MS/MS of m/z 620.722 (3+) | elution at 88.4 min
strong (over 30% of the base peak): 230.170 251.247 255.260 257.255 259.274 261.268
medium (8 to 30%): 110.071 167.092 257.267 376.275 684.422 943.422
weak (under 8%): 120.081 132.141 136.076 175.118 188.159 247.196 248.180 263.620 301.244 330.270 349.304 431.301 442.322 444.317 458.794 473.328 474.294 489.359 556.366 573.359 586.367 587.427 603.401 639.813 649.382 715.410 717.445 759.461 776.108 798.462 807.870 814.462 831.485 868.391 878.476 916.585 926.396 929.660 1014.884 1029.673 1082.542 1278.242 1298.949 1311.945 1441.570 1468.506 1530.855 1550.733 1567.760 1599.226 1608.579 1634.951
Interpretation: (+229.16)-K(+229.16)LESINNNIK(+229.16) 90%
Chemical formula: C74[13C]12H149N18[15N]3O23 | Calculated monoisotopic mass: 1859.1449 Da | Explained intensity: 14% | Bonds covered: 7 of 9 | Order not shown by the fragments: L2-S4
Ion assignments: 230.170 = cleaved tag, 376.275 = y1, 458.794 = b4²⁺, 489.359 = y2, 587.427 = b1, 603.401 = y3, 717.445 = y4, 814.462 = y5-NH3, 831.485 = y5, 916.585 = b4, 1029.673 = b5

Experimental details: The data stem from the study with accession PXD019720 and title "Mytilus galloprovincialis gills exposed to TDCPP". The sample was obtained from Mytilus galloprovincialis. Conditions of this sample: run type: fraction series; material: gills; mixed conditions: control, solvent control (acetone) and TDCPP 10 µg/L at 7 and 28 days; extract: high pH reversed-phase peptide fraction; fraction: fraction 7. Digestion: trypsin. What were the spectra measured on? LTQ Orbitrap Elite.